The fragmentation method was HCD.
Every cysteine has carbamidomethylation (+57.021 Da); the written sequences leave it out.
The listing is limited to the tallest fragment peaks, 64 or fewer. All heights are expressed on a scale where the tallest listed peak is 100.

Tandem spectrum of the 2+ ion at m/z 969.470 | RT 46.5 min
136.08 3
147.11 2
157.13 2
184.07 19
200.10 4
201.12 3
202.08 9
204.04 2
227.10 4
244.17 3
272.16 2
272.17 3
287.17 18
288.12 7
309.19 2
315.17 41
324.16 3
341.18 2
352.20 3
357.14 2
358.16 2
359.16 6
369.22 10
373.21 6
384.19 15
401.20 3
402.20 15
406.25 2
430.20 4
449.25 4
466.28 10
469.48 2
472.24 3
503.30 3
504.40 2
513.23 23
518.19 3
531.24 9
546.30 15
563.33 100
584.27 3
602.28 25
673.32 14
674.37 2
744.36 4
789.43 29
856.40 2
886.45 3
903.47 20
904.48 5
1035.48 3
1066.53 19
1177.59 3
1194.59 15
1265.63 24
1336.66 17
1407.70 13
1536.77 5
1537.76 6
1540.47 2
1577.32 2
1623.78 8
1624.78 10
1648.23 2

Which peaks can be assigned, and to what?
136.08	Y immonium
184.07	b(2)-H2O
200.10	internal-AQ
201.12	internal-IS
202.08	b(2)
227.10	internal-PE
272.16	internal-AIS
272.17	y(2)
287.17	a(3)
288.12	internal-SEA
315.17	b(3)
324.16	internal-PEP
352.20	y(3)-NH3
359.16	internal-SEAA
369.22	y(3)
384.19	b(4)-H2O
401.20	internal-AISE
402.20	b(4)
449.25	y(4)-NH3
466.28	y(4)
513.23	b(5)-H2O
531.24	b(5)
546.30	y(5)-NH3
563.33	y(5)
584.27	b(6)-H2O
602.28	b(6)
673.32	b(7)
674.37	y(6)-H2O
744.36	b(8)
789.43	y(7)
903.47	y(8)
1035.48	b(10)
1066.53	y(9)
1194.59	y(10)
1265.63	y(11)
1336.66	y(12)
1407.70	y(13)
1623.78	y(15)
1624.78	y(15) M+1

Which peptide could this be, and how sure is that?
[Carbamyl]-SAISEAAAQYNPEPPPPR, probability 99%

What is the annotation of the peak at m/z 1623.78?
The peak at m/z 1623.78 belongs to y(15), i.e. the last 15 residues (SEAAAQYNPEPPPPR), charge 1+.

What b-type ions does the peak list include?
b2, b3, b4, b5, b6, b7, b8 and b10.